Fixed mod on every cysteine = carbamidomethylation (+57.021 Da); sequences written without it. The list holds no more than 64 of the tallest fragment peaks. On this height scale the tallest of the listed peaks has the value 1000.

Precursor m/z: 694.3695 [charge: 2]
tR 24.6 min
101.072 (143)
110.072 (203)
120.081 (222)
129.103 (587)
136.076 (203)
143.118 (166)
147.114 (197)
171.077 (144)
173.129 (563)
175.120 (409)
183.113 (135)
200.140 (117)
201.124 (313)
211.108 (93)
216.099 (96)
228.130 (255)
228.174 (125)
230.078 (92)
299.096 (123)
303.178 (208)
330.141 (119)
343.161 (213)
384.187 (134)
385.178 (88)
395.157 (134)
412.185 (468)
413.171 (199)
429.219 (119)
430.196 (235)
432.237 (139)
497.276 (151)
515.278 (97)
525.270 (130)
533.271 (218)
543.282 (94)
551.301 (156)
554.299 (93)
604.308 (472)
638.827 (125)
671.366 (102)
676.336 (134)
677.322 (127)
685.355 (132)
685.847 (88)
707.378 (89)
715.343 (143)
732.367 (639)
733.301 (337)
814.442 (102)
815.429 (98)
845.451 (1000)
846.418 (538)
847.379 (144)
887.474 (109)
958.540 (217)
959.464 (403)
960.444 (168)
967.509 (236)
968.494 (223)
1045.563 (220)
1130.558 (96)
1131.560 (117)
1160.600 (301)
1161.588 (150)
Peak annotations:
m/z 175.120: y1
m/z 303.178: y2
m/z 533.271: y4
m/z 604.308: y5
m/z 732.367: y6
m/z 845.451: y7
m/z 958.540: y8
m/z 1045.563: y9
m/z 1160.600: y10
m/z 228.130: b2
m/z 343.161: b3
m/z 430.196: b4
m/z 543.282: b5
m/z 715.343: y6-NH3
m/z 211.108: b2-NH3
m/z 412.185: b4-H2O
m/z 413.171: b4-NH3
m/z 525.270: b5-H2O
m/z 200.140: a2
m/z 685.355: precursor-H2O 2+
m/z 685.847: precursor-NH3 2+
m/z 173.129: int SI-CO
m/z 183.113: int SI-H2O
m/z 201.124: int SI
m/z 230.078: int ND
m/z 101.072: immonium Q
Peptide call: LNDSILQATEQR - 99%
Modifications: none
Chemical formula: C57H98N18O22
Monoisotopic mass: 1386.7103 Da
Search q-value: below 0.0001

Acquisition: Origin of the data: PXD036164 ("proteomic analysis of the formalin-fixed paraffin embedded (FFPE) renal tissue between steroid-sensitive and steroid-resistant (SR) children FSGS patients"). The sample was prepared from Homo sapiens. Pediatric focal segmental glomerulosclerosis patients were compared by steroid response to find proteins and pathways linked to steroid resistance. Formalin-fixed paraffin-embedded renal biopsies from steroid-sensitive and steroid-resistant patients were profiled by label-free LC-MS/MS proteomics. Sample details: material: kidney biopsy, formalin-fixed paraffin-embedded; clinical group: focal segmental glomerulosclerosis (children). Proteins were digested with trypsin. Acquired on Q Exactive HF with HCD.